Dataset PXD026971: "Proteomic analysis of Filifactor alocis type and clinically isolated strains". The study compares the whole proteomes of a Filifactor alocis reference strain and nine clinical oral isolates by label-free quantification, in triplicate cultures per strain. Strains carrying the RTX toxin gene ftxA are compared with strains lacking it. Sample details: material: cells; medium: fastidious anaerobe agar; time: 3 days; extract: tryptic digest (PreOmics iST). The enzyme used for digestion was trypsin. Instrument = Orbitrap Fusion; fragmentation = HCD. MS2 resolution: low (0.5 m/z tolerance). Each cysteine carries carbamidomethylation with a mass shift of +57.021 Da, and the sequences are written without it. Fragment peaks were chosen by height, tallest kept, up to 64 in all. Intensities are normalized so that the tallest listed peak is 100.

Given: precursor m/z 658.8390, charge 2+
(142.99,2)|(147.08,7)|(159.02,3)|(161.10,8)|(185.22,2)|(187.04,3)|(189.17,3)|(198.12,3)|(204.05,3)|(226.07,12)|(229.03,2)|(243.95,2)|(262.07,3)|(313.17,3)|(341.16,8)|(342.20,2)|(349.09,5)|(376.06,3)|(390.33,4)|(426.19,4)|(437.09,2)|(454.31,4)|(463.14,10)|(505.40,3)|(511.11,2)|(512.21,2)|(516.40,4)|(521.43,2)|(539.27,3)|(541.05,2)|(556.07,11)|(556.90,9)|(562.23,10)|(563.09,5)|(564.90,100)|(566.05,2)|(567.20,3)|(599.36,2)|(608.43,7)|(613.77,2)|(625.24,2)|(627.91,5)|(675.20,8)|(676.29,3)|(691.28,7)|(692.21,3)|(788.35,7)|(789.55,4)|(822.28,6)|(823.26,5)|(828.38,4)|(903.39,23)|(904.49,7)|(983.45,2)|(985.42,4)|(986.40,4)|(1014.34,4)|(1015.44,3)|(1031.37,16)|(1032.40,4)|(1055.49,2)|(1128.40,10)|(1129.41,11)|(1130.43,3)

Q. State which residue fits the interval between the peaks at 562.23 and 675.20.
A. Gap: 112.97 | Match: leucine or isoleucine (L/I) | Residue mass: 113.08

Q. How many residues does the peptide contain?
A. Residues: 12.

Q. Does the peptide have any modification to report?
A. No modification to report.

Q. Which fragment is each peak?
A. y1 +K at 147.08, y2 +D at 262.07, y3 +S at 349.09, y4 +N at 463.14, y5 +V at 562.23, y6 +L at 675.20, y7 +I at 788.35, y8 +D at 903.39, y9 +Q at 1031.37, y10 +P at 1128.40, y10^2 at 564.90, b10 at 1055.49, y9-17 at 1014.34, b5-18 at 511.11, b5-17 at 512.21, b6-17 at 625.24, a2 at 161.10, y5 isotope at 563.09, y6 isotope at 676.29, y7 isotope at 789.55, y8 isotope at 904.49, y9-17 isotope at 1015.44, y9 isotope at 1032.40

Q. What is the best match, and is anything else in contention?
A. TSPQDILVNSDK (firm)

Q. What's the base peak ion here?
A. m/z 564.90 is assigned as y10^2, that is, the last 10 residues (PQDILVNSDK), charge 2+.

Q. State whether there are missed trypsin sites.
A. Missed sites: 0.

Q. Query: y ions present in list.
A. y1, y2, y3, y4, y5, y6, y7, y8, y9 and y10.

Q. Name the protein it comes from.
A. Leucine--tRNA ligase (leuS, D6GSH8), residues 375 to 386.